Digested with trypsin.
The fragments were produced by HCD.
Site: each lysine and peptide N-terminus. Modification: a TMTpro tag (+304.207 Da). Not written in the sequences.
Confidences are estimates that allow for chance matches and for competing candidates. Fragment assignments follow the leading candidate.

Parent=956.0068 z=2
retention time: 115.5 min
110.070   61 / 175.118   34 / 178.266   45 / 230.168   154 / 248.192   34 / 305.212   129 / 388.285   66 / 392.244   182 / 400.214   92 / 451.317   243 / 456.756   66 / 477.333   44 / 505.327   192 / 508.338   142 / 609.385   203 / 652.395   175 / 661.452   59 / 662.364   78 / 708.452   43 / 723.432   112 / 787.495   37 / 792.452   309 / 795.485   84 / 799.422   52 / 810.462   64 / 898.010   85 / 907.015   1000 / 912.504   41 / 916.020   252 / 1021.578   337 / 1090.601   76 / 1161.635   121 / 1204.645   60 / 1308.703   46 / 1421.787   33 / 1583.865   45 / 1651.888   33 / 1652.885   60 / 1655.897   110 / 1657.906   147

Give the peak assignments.
305.212 [cleaved tag], 392.244 [b1], 451.317 [y1], 477.333 [a2], 505.327 [b2], 508.338 [y2], 609.385 [y3], 652.395 [b3], 708.452 [y4], 723.432 [b4], 792.452 [b5-H3PO4], 795.485 [y5], 907.015 [precursor-H3PO4++], 1021.578 [y7], 1090.601 [y8-H3PO4], 1161.635 [y9-H3PO4], 1204.645 [b9-H3PO4], 1308.703 [y10-H3PO4], 1421.787 [y11-H3PO4]

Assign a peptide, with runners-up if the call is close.
SIFAS[Phospho]PESVTGK
Probability correct: 99%

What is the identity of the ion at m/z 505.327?
Peak at m/z 505.327, assigned b2: the first 2 residues (SI), charge 1+.